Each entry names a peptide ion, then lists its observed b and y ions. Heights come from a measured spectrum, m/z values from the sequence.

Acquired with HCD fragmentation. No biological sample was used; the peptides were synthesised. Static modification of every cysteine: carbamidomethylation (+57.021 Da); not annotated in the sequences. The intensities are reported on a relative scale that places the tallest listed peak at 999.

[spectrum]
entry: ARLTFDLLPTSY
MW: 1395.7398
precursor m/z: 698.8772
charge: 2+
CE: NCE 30
182.081 100 (y1)
269.113 200 (y2)
370.161 60 (y3)
409.232 30 (b7++)
465.774 10 (b8++)
467.214 490 (y4)
580.298 30 (y5)
704.373 210 (b6)
817.457 300 (b7)
930.541 999 (b8)
1128.641 70 (b10)

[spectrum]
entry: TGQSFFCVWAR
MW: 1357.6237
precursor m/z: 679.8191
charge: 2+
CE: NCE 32
159.076 230 (b2)
175.119 200 (y1)
246.156 180 (y2)
287.135 230 (b3)
374.167 100 (b4)
419.705 30 (y6++)
432.235 360 (y3)
521.235 20 (b5)
531.304 230 (y4)
691.334 619 (y5)
838.403 969 (y6)
985.471 609 (y7)
1072.503 999 (y8)
1184.519 30 (b10)
1200.562 50 (y9)
1257.583 30 (y10)

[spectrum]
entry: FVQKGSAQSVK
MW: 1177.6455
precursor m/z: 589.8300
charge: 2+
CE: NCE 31
147.113 240 (y1)
246.181 100 (y2)
247.144 340 (b2)
333.213 100 (y3)
375.203 260 (b3)
402.732 60 (y8++)
466.762 400 (y9++)
516.296 220 (y10++)
619.341 110 (y6)
676.362 999 (y7)
804.457 569 (y8)
846.447 50 (b8)
932.516 430 (y9)
1032.547 60 (b10)

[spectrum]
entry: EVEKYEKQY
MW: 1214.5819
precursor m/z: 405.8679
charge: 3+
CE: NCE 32
182.081 999 (y1)
229.118 50 (b2)
310.140 250 (y2)
429.721 190 (y6++)
438.235 430 (y3)
453.732 160 (b7++)
494.243 70 (y7++)
567.277 200 (y4)
649.319 50 (b5)
730.341 190 (y5)
858.436 40 (y6)

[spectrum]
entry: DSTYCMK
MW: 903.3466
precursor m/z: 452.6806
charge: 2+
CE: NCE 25
147.113 130 (y1)
203.066 310 (b2)
278.153 140 (y2)
301.127 30 (y4++)
304.114 30 (b3)
351.651 100 (y5++)
395.167 40 (y6++)
438.184 370 (y3)
601.247 859 (y4)
702.295 999 (y5)
789.327 60 (y6)

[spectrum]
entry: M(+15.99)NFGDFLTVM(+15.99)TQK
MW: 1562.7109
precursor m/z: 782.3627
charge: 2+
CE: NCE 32
147.113 80 (y1)
262.086 999 (b2)
275.171 90 (y2)
376.219 270 (y3)
409.154 529 (b3)
466.175 30 (b4)
523.254 450 (y4)
581.202 110 (b5)
622.323 270 (y5)
723.371 519 (y6)
728.271 30 (b6)
836.455 300 (y7)
841.355 20 (b7)
983.523 250 (y8)
1098.550 130 (y9)
1155.571 470 (y10)
1302.640 160 (y11)
1416.683 20 (y12)

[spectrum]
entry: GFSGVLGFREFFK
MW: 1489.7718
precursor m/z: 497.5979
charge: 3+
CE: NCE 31
147.113 140 (y1)
205.097 200 (b2)
292.129 30 (b3)
294.181 80 (y2)
441.250 30 (y3)
465.745 90 (y7++)
522.287 370 (y8++)
571.821 120 (y9++)
600.332 290 (y10++)
643.848 999 (y11++)
726.393 20 (y5)
873.462 30 (y6)
930.483 220 (y7)
1043.567 120 (y8)